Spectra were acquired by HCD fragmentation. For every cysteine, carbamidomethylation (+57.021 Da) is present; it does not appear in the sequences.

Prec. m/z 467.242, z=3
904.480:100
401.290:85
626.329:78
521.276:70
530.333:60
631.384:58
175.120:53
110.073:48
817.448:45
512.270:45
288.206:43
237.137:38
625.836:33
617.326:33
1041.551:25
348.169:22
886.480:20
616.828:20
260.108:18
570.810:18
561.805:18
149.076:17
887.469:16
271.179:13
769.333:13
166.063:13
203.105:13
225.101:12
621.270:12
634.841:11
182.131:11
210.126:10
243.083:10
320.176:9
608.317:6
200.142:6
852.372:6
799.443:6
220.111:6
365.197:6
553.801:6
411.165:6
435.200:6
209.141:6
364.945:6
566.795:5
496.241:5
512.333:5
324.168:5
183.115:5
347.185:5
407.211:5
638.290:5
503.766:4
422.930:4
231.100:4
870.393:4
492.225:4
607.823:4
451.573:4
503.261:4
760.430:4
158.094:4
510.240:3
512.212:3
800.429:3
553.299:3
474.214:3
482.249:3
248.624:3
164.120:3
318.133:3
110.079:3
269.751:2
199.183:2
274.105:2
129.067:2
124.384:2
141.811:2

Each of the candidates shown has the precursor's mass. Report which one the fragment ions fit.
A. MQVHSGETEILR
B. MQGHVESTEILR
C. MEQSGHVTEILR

Best fit: A

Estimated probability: 99%
Annotated peaks: 110.07 is H immonium, 158.09 is y1-NH3, 175.12 is y1, 203.11 is int(ET-CO), 209.14 is int(VH-CO), 225.10 is int(HS), 231.10 is int(ET), 237.14 is int(VH), 243.08 is b2-NH3, 248.62 is b4^2, 260.11 is b2, 271.18 is y2-NH3, 274.11 is int(SGE), 288.21 is y2, 324.17 is int(VHS), 365.20 is int(QVH), 401.29 is y3, 411.17 is int(HSGE), 496.24 is b4, 512.27 is y9-H2O^2, 512.33 is y4-H2O, 521.28 is y9^2, 530.33 is y4, 561.81 is y10-H2O^2, 570.81 is y10^2, 625.84 is y11-H2O^2, 626.33 is y11-NH3^2, 631.38 is y5, 634.84 is y11^2, 760.43 is y6, 769.33 is b7, 799.44 is y7-H2O, 800.43 is y7-NH3, 817.45 is y7, 852.37 is b8-H2O, 870.39 is b8, 886.48 is y8-H2O, 887.47 is y8-NH3, 904.48 is y8, 1041.55 is y9